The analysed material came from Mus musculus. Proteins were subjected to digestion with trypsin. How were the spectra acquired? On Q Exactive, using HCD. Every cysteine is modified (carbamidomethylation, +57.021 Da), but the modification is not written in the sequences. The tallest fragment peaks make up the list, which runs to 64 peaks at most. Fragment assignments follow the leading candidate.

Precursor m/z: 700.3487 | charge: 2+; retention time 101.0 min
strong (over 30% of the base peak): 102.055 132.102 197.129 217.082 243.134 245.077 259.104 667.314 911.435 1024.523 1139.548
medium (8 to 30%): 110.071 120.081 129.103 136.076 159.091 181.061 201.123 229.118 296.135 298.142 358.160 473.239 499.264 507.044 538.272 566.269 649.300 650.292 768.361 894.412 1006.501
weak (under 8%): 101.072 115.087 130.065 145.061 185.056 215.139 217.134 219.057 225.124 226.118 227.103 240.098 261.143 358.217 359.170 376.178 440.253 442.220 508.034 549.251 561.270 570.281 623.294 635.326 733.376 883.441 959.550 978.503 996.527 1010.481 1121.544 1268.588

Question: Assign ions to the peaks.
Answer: y1 = 132.10, y2 = 261.14, y6 = 733.38, b2 = 145.06, b3 = 259.10, b6 = 566.27, b7 = 667.31, b9 = 911.44, b10 = 1024.52, b11 = 1139.55, b11^2 = 570.28, b12 = 1268.59, y2-18 = 243.13, y3-18 = 358.16, b7-18 = 649.30, b7-17 = 650.29, b9-17 = 894.41, b10-18 = 1006.50, b11-18 = 1121.54, b11-18^2 = 561.27, a6 = 538.27, a9 = 883.44, a10 = 996.53, internal LD-28 = 201.12, internal DE-28 = 217.08, internal LD = 229.12, internal DE = 245.08, internal GHT = 296.14, internal PFLD = 473.24, E immonium = 102.06, H immonium = 110.07, F immonium = 120.08

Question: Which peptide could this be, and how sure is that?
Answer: SGNLGHTPFLDEL
Assignment confidence: 99%

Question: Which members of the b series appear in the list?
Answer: b2, b3, b6, b7, b9, b10, b11 and b12.